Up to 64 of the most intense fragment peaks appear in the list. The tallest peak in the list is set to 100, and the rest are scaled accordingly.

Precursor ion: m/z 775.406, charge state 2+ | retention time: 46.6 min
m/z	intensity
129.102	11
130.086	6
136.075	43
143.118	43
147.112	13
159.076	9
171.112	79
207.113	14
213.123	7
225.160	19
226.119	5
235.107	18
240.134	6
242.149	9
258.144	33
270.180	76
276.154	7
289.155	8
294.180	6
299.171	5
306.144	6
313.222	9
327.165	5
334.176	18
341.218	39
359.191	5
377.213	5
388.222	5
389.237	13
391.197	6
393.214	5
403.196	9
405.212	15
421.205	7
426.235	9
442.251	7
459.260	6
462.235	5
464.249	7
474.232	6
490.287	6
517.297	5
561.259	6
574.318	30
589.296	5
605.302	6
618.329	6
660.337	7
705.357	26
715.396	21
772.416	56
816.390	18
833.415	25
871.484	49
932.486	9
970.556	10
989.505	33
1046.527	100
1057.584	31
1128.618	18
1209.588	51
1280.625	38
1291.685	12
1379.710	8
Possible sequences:
- AVVAYGGVQMGQLEK - 99%
Calculated mass: 1548.7970 Da; Bonds covered: 13 of 14; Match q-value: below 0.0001; Order not fixed by the main ion series: A1-V2
Fragment matches: 147.11 -> y1; 276.15 -> y2; 389.24 -> y3; 517.30 -> y4; 574.32 -> y5; 705.36 -> y6; 833.42 -> y7; 932.49 -> y8; 989.51 -> y9; 1046.53 -> y10; 1209.59 -> y11; 605.30 -> y11 2+; 1280.63 -> y12; 171.11 -> b2; 270.18 -> b3; 341.22 -> b4; 618.33 -> b7; 129.10 -> y1-H2O; 130.09 -> y1-NH3; 258.14 -> y2-H2O; 816.39 -> y7-NH3; 143.12 -> a2; 313.22 -> a4; 207.11 -> internal AY-CO; 235.11 -> internal AY; 242.15 -> internal QL; 299.17 -> internal GQL; 334.18 -> internal VAY; 391.20 -> internal VAYG; 136.08 -> imm Y
Apparently also in the isolation window: TGVYASVVGPQLETK (2+), giving 159.08 -> b2; 421.21 -> b4; 490.29 -> y4; 715.40 -> y6; 772.42 -> y7; 871.48 -> y8; 970.56 -> y9; 1057.58 -> y10; 1128.62 -> y11; 1291.69 -> y12

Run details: The sample analysed here came from Maribacter sp. MAR_2009_72. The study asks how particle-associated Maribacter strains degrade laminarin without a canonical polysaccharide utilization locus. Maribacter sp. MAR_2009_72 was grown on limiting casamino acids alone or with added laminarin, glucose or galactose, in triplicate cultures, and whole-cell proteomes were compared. Conditions of this sample: strain: MAR_2009_72 (DSM 29384); material: cells; medium: HaHa_100V with 0.3 g/L casamino acids; treatment: galactose; dose: 2 g/L; time: harvest at OD600 0.25. Digestion of the proteins employed trypsin. Instrument: Q Exactive HF (fragmentation by HCD).